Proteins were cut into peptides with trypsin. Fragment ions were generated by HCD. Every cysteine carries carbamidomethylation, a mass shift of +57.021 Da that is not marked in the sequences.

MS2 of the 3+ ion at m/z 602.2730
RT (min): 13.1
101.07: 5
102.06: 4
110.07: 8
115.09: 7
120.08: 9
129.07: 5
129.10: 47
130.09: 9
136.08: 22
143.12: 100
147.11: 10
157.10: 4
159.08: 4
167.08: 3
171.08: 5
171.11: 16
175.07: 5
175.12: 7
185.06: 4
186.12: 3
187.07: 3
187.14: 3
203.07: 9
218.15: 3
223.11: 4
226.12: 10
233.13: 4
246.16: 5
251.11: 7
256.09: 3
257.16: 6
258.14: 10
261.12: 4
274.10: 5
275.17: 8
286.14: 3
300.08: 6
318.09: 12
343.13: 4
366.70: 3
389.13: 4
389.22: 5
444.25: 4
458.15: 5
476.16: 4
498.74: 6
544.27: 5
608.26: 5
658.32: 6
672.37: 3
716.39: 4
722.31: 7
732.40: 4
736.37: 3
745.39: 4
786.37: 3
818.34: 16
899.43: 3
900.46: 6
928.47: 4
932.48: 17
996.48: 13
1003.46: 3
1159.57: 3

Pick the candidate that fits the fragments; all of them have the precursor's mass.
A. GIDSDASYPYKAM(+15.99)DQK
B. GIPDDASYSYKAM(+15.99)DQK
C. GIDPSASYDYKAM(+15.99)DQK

Option A. Counting the matched b and y ions gives 9 for A, 6 for B and 7 for C.

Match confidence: 0.99
Assigned peaks:
147.11	y1
275.17	y2
608.26	y5
736.37	y6
899.43	y7
996.48	y8
498.74	y8^2+
171.11	b2
286.14	b3
129.10	y1-H2O
130.09	y1-NH3
257.16	y2-H2O
544.27	y5-CH4SO
672.37	y6-CH4SO
932.48	y8-CH4SO
143.12	a2
258.14	a3
256.09	internal-SDA-H2O
274.10	internal-SDA
300.08	internal-DSD-H2O
318.09	internal-DSD
389.13	internal-DSDA
389.22	internal-PYK
101.07	imm. Q
136.08	imm. Y